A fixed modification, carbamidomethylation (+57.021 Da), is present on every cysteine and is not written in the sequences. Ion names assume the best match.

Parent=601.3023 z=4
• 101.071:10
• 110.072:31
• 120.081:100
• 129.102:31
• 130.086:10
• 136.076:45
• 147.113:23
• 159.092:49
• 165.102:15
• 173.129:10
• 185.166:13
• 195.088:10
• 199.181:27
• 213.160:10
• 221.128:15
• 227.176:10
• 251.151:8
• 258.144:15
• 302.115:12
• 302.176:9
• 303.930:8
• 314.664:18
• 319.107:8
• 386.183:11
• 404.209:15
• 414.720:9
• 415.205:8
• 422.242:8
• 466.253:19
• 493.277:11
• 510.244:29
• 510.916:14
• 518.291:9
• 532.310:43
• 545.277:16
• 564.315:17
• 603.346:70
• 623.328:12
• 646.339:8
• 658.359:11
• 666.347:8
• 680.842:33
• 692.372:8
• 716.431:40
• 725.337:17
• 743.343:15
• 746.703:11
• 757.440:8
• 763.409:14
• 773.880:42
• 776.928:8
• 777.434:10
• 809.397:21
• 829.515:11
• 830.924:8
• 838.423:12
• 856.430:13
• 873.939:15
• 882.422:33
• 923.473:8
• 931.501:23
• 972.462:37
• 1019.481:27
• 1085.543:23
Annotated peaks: 147.113 y1, 666.347 y6, 882.422 y8, 1019.481 y9, 510.244 y9++, 623.328 y11++, 680.842 y12++, 773.880 y13++, 873.939 y15++, 923.473 y16++, 743.343 b7, 856.430 b8, 129.102 y1-H2O, 130.086 y1-NH3, 258.144 y2-H2O, 725.337 b7-H2O, 838.423 b8-H2O, 195.088 int GH, 199.181 int LL-CO, 227.176 int LL, 251.151 int LH, 302.115 int WD, 101.071 imm Q, 110.072 imm H, 120.081 imm F, 136.076 imm Y, 159.092 imm W
Best hit: FQGHSVSLWDLLHSEYVGAEK - very strong
Mods: none; Calculated monoisotopic mass: 2401.1703 Da; Precursor mass error: +4.1 ppm; Bond coverage: 10 of 20; Protein's organism: Mus musculus; Neutral mass: 2401.180 Da; Stretches of unproven order: F1-S5, S14-E15, Y16-E20
Probably co-isolated: TFHIFYYLLAGAKEK, charge 3, m/z 601.00; its peaks: 386.183 b3, 532.310 y5, 603.346 y6, 646.339 b5, 716.431 y7, 809.397 b6, 829.515 y8, 972.462 b7, 1085.543 b8

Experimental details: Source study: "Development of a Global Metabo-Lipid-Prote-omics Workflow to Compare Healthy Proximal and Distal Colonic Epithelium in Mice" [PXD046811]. The biological source of the sample is Mus musculus. Conditions of this sample: genotype: wild type; health: healthy. Digested with trypsin. Measured on Q Exactive HF-X (HCD).